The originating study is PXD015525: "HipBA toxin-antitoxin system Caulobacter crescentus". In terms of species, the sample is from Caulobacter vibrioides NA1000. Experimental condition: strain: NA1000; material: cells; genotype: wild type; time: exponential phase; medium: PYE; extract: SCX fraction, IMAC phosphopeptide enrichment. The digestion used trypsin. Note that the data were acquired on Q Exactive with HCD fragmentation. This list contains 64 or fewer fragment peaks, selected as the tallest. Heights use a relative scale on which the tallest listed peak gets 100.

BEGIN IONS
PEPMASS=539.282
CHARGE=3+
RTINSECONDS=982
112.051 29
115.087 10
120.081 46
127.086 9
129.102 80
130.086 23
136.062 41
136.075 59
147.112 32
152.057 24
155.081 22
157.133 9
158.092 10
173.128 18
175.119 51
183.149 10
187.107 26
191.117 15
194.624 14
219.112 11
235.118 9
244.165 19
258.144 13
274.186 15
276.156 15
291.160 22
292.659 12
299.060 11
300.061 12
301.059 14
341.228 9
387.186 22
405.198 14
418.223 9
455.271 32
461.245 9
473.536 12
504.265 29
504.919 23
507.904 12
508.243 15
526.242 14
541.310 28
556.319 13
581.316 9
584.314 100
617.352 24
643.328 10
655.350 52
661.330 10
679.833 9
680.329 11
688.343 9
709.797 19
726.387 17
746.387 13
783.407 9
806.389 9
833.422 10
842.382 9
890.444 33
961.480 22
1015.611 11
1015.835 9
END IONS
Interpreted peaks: 147.112 = y1; 276.156 = y2; 405.198 = y3; 504.265 = y4; 617.352 = y5; 746.387 = y6; 833.422 = y7; 890.444 = y8; 961.480 = y9; 341.228 = b3; 455.271 = b4; 584.314 = b5; 292.659 = b5 2+; 655.350 = b6; 726.387 = b7; 783.407 = b8; 129.102 = y1-H2O; 130.086 = y1-NH3; 258.144 = y2-H2O; 387.186 = y3-H2O; 556.319 = a5
Peptide call: RAINEAAGSEIVEEK
Reliability: 99%
Intensity explained: 44%; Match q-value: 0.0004; Organism: Caulobacter vibrioides; Measured neutral mass: 1614.824 Da; Residues the ladder does not order: R1-I3